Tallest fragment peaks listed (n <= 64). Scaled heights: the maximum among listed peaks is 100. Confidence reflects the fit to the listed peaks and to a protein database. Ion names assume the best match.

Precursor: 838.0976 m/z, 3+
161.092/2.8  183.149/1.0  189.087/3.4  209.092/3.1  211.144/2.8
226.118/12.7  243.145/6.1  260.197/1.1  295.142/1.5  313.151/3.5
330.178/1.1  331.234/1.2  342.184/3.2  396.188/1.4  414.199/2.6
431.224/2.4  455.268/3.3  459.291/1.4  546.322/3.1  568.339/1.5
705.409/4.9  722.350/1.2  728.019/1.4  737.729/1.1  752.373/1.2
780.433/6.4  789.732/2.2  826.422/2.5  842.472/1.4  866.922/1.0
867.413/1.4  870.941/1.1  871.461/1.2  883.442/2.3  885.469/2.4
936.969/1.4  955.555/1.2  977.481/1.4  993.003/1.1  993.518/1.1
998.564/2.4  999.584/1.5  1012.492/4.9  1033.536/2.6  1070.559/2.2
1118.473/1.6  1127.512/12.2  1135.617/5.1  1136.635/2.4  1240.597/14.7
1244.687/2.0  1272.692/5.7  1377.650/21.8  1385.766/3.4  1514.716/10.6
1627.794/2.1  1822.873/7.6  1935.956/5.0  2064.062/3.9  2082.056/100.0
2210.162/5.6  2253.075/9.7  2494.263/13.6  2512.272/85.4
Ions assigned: 161.092 [a2], 183.149 [internal PL-28], 189.087 [b2], 211.144 [internal PL], 243.145 [internal NK], 260.197 [y2], 330.178 [internal SNK], 331.234 [y3], 342.184 [internal PLM], 414.199 [b4-17], 431.224 [b4], 455.268 [internal PLMI], 459.291 [y4], 546.322 [y5], 705.409 [internal PLMIIH], 780.433 [y7], 866.922 [b15^2], 870.941 [y15^2], 883.442 [y8], 885.469 [b8], 993.003 [y17^2], 998.564 [b9], 1012.492 [y9], 1127.512 [y10], 1135.617 [b10], 1240.597 [y11], 1244.687 [a11], 1272.692 [b11], 1377.650 [y12], 1385.766 [b12], 1514.716 [y13], 1627.794 [y14], 2064.062 [y18-18], 2082.056 [y18], 2210.162 [y19], 2253.075 [b20], 2512.272 [p]
Interpretation: TSNKPLMIIHHLDECPHSQALK
Assignment confidence: 0.99
Not ruled out: none found
Modifications: none; Chemical formula: C109H178N32O32S2; Theoretical neutral mass: 2511.2726 Da; Share of listed intensity explained: 81%; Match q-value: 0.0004; Taxon: Homo sapiens; Measured neutral mass: 2511.271 Da

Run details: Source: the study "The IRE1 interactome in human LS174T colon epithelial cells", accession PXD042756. Species sampled: Homo sapiens. Experimental condition: strain: LS174T; material: colon epithelial cell line. Digested with trypsin. The spectra were recorded on Q Exactive. Fragment peaks have been charge-reduced to 1+ wherever their charge could be determined.